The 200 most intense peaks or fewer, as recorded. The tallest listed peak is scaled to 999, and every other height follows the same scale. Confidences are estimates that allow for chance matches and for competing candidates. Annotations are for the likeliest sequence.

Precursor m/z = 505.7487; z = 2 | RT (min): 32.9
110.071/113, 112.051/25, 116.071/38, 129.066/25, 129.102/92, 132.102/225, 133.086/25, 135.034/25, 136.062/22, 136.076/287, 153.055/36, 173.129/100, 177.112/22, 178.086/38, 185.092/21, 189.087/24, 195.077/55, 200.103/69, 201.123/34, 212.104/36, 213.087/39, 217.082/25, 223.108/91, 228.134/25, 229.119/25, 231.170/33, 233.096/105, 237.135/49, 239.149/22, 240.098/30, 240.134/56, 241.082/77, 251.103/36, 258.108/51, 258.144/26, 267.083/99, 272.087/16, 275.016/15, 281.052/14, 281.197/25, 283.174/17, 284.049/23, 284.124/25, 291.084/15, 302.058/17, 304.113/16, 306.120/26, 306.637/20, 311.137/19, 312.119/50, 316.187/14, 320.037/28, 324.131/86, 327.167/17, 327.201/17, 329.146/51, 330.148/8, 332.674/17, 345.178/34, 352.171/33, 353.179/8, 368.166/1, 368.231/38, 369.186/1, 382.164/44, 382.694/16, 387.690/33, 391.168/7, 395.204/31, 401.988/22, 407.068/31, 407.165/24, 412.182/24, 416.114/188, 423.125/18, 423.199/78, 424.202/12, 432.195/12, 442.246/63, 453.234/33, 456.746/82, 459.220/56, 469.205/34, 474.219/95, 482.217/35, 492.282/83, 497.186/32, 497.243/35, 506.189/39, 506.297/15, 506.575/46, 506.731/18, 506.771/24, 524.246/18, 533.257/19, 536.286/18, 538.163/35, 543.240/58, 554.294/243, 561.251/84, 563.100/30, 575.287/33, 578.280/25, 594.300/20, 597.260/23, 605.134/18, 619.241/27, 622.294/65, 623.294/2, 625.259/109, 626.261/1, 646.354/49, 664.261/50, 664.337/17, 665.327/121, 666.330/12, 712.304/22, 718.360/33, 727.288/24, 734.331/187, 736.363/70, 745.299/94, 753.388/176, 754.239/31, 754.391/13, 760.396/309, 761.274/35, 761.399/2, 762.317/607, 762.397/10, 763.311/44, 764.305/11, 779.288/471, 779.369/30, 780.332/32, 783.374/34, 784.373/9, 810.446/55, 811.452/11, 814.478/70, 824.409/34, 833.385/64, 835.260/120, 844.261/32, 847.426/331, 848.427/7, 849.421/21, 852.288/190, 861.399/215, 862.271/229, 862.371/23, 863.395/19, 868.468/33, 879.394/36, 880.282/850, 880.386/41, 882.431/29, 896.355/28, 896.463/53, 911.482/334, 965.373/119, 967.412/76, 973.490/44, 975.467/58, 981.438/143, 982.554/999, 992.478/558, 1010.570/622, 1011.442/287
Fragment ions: 132.102 (y1), 231.170 (y2), 368.231 (y3), 554.294 (y5), 753.388 (y7), 882.431 (y8), 258.108 (b2), 329.146 (b3), 780.332 (b7), 879.394 (b8), 240.134 (y4-H2O++), 536.286 (y5-H2O), 664.337 (y6-H2O), 665.327 (y6-NH3), 332.674 (y6-H2O++), 736.363 (y7-NH3), 240.098 (b2-H2O), 241.082 (b2-NH3), 311.137 (b3-H2O), 312.119 (b3-NH3), 625.259 (b6-H2O), 762.317 (b7-H2O), 862.371 (b8-NH3), 306.120 (internal GEH-H2O), 324.131 (internal GEH), 423.199 (internal GEHV), 110.071 (immonium H), 330.148 (b3 isotope), 424.202 (internal GEHV isotope), 626.261 (b6-H2O isotope), 666.330 (y6-NH3 isotope), 754.391 (y7 isotope)
Rank 1: QEAQGEHVL (firm, 99%)
Monoisotopic mass: 1009.4829 Da
Backbone bonds with an ion: 7 of 8
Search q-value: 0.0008
Species: Homo sapiens
Precursor neutral mass: 1009.483 Da
Residues the ladder does not order: G5-E6

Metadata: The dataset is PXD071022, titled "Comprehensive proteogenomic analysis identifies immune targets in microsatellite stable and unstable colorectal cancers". Species: Homo sapiens. Experimental condition: material: primary tumor tissue (colon); clinical group: colorectal adenocarcinoma; extract: HLA class I peptides (W6/32 immunoprecipitation). No protease digestion was performed before the peptides were measured. MS/MS acquired on Orbitrap Ascend.